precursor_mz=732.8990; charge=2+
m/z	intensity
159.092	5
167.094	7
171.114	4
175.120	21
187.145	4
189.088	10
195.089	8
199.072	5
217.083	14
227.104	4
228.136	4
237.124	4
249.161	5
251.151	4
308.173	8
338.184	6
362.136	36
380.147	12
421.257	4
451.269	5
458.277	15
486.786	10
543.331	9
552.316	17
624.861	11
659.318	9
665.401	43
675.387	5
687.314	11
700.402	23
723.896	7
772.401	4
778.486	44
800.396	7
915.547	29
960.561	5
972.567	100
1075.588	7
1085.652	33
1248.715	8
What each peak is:
| m/z | ion |
|---|---|
| 175.120 | y1 +R |
| 338.184 | y2 +Y |
| 451.269 | y3 +L |
| 552.316 | y4 +T |
| 665.401 | y5 +L |
| 778.486 | y6 +L |
| 915.547 | y7 +H |
| 458.277 | y7^2+ |
| 972.567 | y8 +G |
| 486.786 | y8^2+ |
| 1085.652 | y9 +L |
| 543.331 | y9^2+ |
| 1248.715 | y10 +Y |
| 624.861 | y10^2+ |
| 675.387 | y11^2+ +T |
| 217.083 | b2 +DT |
| 380.147 | b3 +Y |
| 687.314 | b6 +LGH |
| 800.396 | b7 +L |
| 199.072 | b2-H2O |
| 362.136 | b3-H2O |
| 189.088 | a2 |
| 659.318 | a6 |
| 772.401 | a7 |
| 723.896 | prec-H2O^2+ |
| 167.094 | int(GH-CO) |
| 171.114 | int(LG) |
| 195.089 | int(GH) |
| 251.151 | int(HL) |
| 308.173 | int(LGH) |
| 421.257 | int(LGHL) |
Peptide: DTYLGHLLTLYR
P(correct): 99%
Mods: none
Theoretical neutral mass: 1463.7773 Da
Precursor error: +4.2 ppm
Backbone bonds with an ion: 11 of 11
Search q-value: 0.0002

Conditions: Protein cleavage by trypsin. Recorded with HCD fragmentation (instrument: Orbitrap Fusion).